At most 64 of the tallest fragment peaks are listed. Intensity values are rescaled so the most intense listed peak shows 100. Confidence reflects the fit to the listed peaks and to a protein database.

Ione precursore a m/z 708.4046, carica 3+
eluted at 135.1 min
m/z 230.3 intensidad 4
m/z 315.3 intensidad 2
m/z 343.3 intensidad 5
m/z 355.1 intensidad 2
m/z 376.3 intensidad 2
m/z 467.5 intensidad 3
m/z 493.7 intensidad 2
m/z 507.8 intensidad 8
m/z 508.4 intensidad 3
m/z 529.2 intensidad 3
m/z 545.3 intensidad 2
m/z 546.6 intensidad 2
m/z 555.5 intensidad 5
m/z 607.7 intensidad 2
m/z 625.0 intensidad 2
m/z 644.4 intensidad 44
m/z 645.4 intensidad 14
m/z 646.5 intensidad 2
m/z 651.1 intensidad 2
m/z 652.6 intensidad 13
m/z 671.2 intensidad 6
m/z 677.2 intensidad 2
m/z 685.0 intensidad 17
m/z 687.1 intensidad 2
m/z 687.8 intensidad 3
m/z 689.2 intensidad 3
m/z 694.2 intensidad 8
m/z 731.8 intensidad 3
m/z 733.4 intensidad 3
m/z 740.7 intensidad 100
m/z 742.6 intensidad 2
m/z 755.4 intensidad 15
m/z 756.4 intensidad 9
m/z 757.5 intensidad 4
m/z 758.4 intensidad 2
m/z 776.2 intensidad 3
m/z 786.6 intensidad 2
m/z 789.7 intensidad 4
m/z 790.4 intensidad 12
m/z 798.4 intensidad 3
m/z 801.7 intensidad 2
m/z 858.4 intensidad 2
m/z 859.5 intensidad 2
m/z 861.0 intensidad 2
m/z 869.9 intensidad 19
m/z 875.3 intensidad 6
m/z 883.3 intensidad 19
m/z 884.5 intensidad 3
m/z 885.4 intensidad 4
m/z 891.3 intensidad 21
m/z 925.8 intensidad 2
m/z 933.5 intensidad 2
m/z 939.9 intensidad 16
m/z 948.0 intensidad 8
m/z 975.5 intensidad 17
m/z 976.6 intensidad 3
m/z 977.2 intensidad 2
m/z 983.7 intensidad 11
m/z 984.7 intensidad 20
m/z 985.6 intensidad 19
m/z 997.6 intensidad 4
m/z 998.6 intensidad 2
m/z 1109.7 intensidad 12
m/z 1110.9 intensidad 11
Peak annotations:
b1+: 343.3
b2+: 529.2
y9++: 555.5
b3+: 644.4
b3+ isotope: 645.4
b9++: 685.0
b10++: 733.4
y12++: 740.7
y6+: 755.4
y6+ isotope: 756.4
b11++: 790.4
b5+: 858.4
b12++: 883.3
y14++: 891.3
b13++: 939.9
b14++: 975.5
b6-NH3+: 997.6
b6-NH3+ isotope: 998.6
y9+: 1109.7
ID: [+229.1629]-LWDLTRPQEPIWLAR - 0.99
Modifications: a TMT 6/10/11-plex tag on the N-terminus | Elemental formula: C97[13C]4H156N25[15N]O24 | Monoisotopic mass: 2122.1890 Da | Mass error: +1.4 ppm | Matched intensity: 60% | Bonds covered: 11 of 14 | From protein: Ribosome biogenesis protein NSA1 (PAPYR_8257, A0ABQ8UCK6) | Protein's organism: Paratrimastix pyriformis

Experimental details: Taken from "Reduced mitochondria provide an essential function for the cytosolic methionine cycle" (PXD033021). Material from Paratrimastix pyriformis was analysed. Sample conditions: material: cells; tmt channels: differential centrifugation subcellular fractions (LOPIT). Protease: trypsin. Which instrument and fragmentation? Orbitrap Fusion and CID. Expect fragment mass errors of up to 0.5 m/z.